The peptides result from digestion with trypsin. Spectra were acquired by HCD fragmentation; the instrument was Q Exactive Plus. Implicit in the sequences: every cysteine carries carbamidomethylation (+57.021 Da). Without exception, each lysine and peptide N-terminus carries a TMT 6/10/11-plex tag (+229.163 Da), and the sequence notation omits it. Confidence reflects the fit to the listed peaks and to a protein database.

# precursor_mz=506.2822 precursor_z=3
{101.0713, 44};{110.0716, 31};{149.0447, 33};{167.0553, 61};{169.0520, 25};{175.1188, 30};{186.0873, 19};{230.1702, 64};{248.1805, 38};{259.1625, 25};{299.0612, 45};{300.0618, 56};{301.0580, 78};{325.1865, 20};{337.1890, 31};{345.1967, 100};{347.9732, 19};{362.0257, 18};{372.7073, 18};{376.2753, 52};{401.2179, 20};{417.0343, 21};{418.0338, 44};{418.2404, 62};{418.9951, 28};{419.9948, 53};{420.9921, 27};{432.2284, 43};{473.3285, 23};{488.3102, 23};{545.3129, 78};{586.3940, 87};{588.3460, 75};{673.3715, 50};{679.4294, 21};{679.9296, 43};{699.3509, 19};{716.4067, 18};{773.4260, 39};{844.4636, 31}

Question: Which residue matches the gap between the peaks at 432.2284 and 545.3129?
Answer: Taking the difference yields 113.0845, in agreement with leucine or isoleucine (L/I), residue mass 113.0841.

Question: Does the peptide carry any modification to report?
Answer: Modifications to report: none.

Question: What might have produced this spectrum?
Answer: DSIQAGGAGLSVGR, 99%

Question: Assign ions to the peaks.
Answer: 345.1967 = b1, 545.3129 = b3, 588.3460 = y6, 230.1702 = cleaved tag, 418.2404 = y4, 673.3715 = b4, 101.0713 = immonium Q, 432.2284 = b2, 773.4260 = y9, 844.4636 = y10, 175.1188 = y1, 401.2179 = y4-NH3, 186.0873 = internal AGG, 716.4067 = y8

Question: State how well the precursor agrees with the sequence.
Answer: The m/z should be 506.2809 in theory, so the error is +2.6 ppm.

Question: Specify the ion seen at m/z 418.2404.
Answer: Identity of m/z 418.2404: y4 - the last 4 residues (SVGR), charge 1+.

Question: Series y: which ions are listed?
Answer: y1, y4, y6, y8, y9 and y10.